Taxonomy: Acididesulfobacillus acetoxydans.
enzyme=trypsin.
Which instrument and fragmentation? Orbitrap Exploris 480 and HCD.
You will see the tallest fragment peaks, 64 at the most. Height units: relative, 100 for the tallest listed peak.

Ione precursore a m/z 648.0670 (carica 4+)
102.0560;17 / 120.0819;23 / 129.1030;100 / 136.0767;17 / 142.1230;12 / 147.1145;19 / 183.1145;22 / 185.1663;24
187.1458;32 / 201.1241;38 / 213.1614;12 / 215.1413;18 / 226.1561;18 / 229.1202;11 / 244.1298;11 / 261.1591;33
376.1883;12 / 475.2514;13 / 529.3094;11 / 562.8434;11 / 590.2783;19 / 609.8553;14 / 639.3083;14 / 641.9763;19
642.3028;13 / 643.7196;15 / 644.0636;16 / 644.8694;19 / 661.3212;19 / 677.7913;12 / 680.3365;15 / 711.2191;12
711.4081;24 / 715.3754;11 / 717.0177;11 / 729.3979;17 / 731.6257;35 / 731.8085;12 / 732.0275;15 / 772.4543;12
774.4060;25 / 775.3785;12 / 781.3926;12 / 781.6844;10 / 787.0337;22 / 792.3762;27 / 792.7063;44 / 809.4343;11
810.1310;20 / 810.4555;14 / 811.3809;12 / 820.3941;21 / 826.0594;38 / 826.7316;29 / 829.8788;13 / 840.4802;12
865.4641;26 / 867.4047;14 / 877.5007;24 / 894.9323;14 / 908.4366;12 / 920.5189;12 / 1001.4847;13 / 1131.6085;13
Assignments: 147.1145 y1; 261.1591 y2; 376.1883 y3; 475.2514 y4; 590.2783 y5; 661.3212 y6; 774.4060 y7; 792.3762 y21^3; 826.0594 y22^3; 215.1413 b2; 908.4366 b16^2; 129.1030 y1-H2O; 244.1298 y2-NH3; 229.1202 y4-H2O^2; 187.1458 a2; 120.0819 immonium F; 792.7063 y21^3 13C
Best candidate: LTNNGLDKGFFMQPTILADVDNK plus a calcium ion in place of two protons (+37.947 Da), site not determined
Estimated probability: 0.40